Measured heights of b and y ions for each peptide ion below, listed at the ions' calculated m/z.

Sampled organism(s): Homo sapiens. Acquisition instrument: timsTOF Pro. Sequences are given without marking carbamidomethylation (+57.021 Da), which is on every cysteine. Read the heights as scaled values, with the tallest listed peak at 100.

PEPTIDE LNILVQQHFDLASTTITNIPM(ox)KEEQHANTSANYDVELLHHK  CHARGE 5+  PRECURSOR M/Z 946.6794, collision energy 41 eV
647.399 100 <y5>
534.315 52 <y4>
341.218 49 <b3>
634.325 49 <y10(2+)>
228.134 47 <b2>
438.259 46 <y7(2+)>
577.304 45 <y9(2+)>
495.772 44 <y8(2+)>
284.172 43 <y2>
661.367 42 <b11(2+)>
1208.642 42 <b10>
1110.605 41 <b20(2+)>
454.302 38 <b4>
669.844 37 <y11(2+)>
1417.680 37 <y24(2+)>
1468.204 35 <y25(2+)>
713.360 34 <y12(2+)>
809.488 34 <b7>
553.371 32 <b5>
681.429 32 <b6>
1304.116 32 <y22(2+)>
1182.072 28 <y20(2+)>
776.441 26 <y6>
946.547 26 <b8>
924.953 25 <y16(2+)>
990.537 24 <y8>
696.885 22 <b12(2+)>
948.515 21 <b17(2+)>
1321.726 20 <b11>
421.231 19 <y3>
1053.504 17 <y18(2+)>
604.825 15 <b10(2+)>
875.510 13 <y7>
1093.615 7 <b9>
740.401 6 <b13(2+)>

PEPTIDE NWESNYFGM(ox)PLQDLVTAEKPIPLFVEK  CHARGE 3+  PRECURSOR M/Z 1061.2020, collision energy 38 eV
1019.085 100 <y18(2+)>
301.130 87 <b2>
535.834 86 <y9(2+)>
1121.114 85 <y20(2+)>
794.310 75 <b6>
430.172 70 <b3>
849.987 61 <y15(2+)>
1276.179 61 <y22(2+)>
1376.717 61 <y24(2+)>
631.247 55 <b5>
517.204 54 <b4>
941.379 52 <b7>
732.429 50 <y6>
914.017 45 <y16(2+)>
1355.573 44 <b11>
1199.703 40 <y10>
942.566 30 <y8>
1070.661 28 <y9>
1194.648 25 <y21(2+)>
1698.968 25 <y15>
1371.788 24 <y12>
686.398 23 <y12(2+)>
522.292 21 <y4>
1092.603 19 <y19(2+)>
1145.436 12 <b9>
1333.201 11 <y23(2+)>

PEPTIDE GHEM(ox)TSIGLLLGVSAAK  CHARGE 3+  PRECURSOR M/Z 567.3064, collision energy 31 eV
532.309 100 <y6>
323.200 60 <y7(2+)>
376.219 55 <y4>
645.393 46 <y7>
475.287 45 <y5>
528.263 45 <b10(2+)>
659.245 40 <b6>
829.351 39 <b8>
572.213 37 <b5>
871.561 34 <y9>
386.668 32 <b7(2+)>
758.477 32 <y8>
942.435 29 <b9>
289.187 26 <y3>
471.166 16 <b4>
324.130 15 <b3>
772.329 15 <b7>
1055.519 7 <b10>

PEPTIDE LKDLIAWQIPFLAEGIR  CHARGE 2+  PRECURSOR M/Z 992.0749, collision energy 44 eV
242.186 100 <b2>
583.381 94 <b5>
902.509 91 <y8>
470.297 88 <b4>
1329.731 79 <y11>
968.556 78 <b8>
1400.769 71 <y12>
357.213 68 <b3>
474.267 57 <y4>
654.419 55 <b6>
345.224 54 <y3>
1015.594 50 <y9>
545.304 46 <y5>
1143.652 43 <y10>
1081.641 38 <b9>
840.498 30 <b7>
658.388 26 <y6>
805.457 23 <y7>

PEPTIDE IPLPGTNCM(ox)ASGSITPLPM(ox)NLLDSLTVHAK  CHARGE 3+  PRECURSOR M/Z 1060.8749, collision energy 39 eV
727.887 100 <y13(2+)>
1454.767 71 <y13>
454.277 58 <y4>
355.209 53 <y3>
218.150 47 <y2>
832.956 45 <y15(2+)>
983.552 44 <y9>
1415.666 35 <b14>
883.479 20 <y16(2+)>
1210.679 19 <y11>
870.468 17 <y8>
983.538 16 <y18(2+)>
1516.713 14 <b15>
755.441 7 <y7>
1071.496 7 <b10>

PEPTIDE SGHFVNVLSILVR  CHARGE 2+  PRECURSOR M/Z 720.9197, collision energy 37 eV
429.188 100 <b4>
282.120 86 <b3>
799.540 61 <y7>
700.472 51 <y6>
913.583 47 <y8>
642.299 43 <b6>
1012.651 38 <y9>
741.368 37 <b7>
528.257 35 <b5>
1159.720 33 <y10>
387.271 32 <y3>
274.187 30 <y2>
854.452 25 <b8>
587.388 23 <y5>
500.355 14 <y4>
1054.568 12 <b10>

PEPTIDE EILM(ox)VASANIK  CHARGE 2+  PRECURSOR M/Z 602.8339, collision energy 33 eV
603.346 100 <y6>
702.414 62 <y7>
374.240 57 <y3>
356.218 49 <b3>
260.197 35 <y2>
445.277 27 <y4>
503.253 27 <b4>
962.534 27 <y9>
532.309 25 <y5>
849.450 23 <y8>
673.359 16 <b6>
243.134 12 <b2>
945.471 5 <b9>

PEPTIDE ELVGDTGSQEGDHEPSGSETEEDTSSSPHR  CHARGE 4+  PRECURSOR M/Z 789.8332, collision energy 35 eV
443.704 100 <y8(2+)>
848.358 84 <b17(2+)>
243.134 82 <b2>
409.231 76 <y3>
1135.457 72 <y21(2+)>
1071.441 67 <b21(2+)>
1016.453 66 <b10>
984.912 65 <y18(2+)>
886.401 58 <y8>
572.747 53 <y10(2+)>
1006.919 51 <b20(2+)>
386.191 49 <y7(2+)>
851.861 49 <y16(2+)>
508.226 48 <y9(2+)>
727.805 45 <b14(2+)>
731.308 45 <y13(2+)>
1135.962 44 <b22(2+)>
1245.534 44 <y11>
1271.513 44 <y24(2+)>
771.374 43 <y7>
1461.609 42 <y13>
342.202 41 <b3>
1193.475 40 <b23(2+)>
887.411 38 <b9>
615.298 35 <b6>
670.327 32 <y6>
1070.936 32 <y20(2+)>
583.295 26 <y5>
496.263 25 <y4>
623.271 25 <y11(2+)>
1322.037 24 <y25(2+)>
1015.444 22 <y9>
1042.425 9 <y19(2+)>
1144.487 9 <y10>

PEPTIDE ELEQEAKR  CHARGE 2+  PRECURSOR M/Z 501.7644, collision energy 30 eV
760.395 100 <y6>
503.294 58 <y4>
631.352 57 <y5>
374.251 39 <y3>
873.479 35 <y7>
372.177 28 <b3>
303.214 27 <y2>
243.134 22 <b2>
700.315 21 <b6>

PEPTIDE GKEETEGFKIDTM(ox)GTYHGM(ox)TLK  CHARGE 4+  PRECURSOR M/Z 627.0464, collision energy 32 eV
560.288 100 <b10(2+)>
315.166 87 <b3>
636.292 87 <y11(2+)>
731.321 69 <b7>
508.280 66 <y4>
702.360 61 <y6>
693.805 60 <y12(2+)>
750.347 60 <y13(2+)>
814.395 60 <y14(2+)>
512.250 57 <y9(2+)>
545.257 56 <b5>
260.197 53 <y2>
770.353 53 <b14(2+)>
565.301 46 <y5>
820.877 46 <b15(2+)>
1023.493 46 <y9>
1072.967 45 <b19(2+)>
865.424 39 <y7>
444.209 37 <b4>
878.389 36 <b8>
1031.485 11 <y18(2+)>
1006.484 10 <b9>
1224.575 10 <y21(2+)>

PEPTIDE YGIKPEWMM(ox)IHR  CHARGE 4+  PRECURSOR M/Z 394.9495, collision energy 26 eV
312.178 100 <y2>
572.297 74 <y4>
889.417 64 <y6>
622.307 60 <y9(2+)>
688.366 57 <b6>
874.446 56 <b7>
703.338 51 <y5>
425.262 25 <y3>

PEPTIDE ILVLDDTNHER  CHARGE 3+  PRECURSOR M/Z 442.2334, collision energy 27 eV
500.228 100 <y8(2+)>
656.311 87 <y5>
886.365 85 <y7>
771.338 73 <y6>
441.220 72 <y3>
999.449 68 <y8>
443.686 65 <y7(2+)>
328.659 64 <y5(2+)>
555.263 56 <y4>
227.175 49 <b2>
304.162 48 <y2>
669.382 23 <b6>

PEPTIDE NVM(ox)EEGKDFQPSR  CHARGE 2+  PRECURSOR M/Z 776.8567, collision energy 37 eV
934.474 100 <y8>
634.331 76 <y5>
877.453 74 <y7>
1063.517 58 <y9>
619.239 57 <b5>
1192.559 40 <y10>
359.204 35 <y3>
749.358 35 <y6>
919.383 32 <b8>
361.154 29 <b3>
804.356 29 <b7>
676.261 19 <b6>
487.262 18 <y4>

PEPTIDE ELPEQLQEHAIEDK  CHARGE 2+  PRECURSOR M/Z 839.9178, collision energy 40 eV
391.182 100 <y3>
1288.653 92 <b11>
712.362 90 <y6>
597.288 78 <b5>
969.464 76 <y8>
575.304 73 <y5>
504.266 72 <y4>
243.134 70 <b2>
841.405 69 <y7>
1175.569 64 <b10>
1104.532 62 <b9>
1082.548 56 <y9>
262.140 45 <y2>
710.372 33 <b6>
340.187 29 <b3>
1210.606 15 <y10>
1436.702 11 <y12>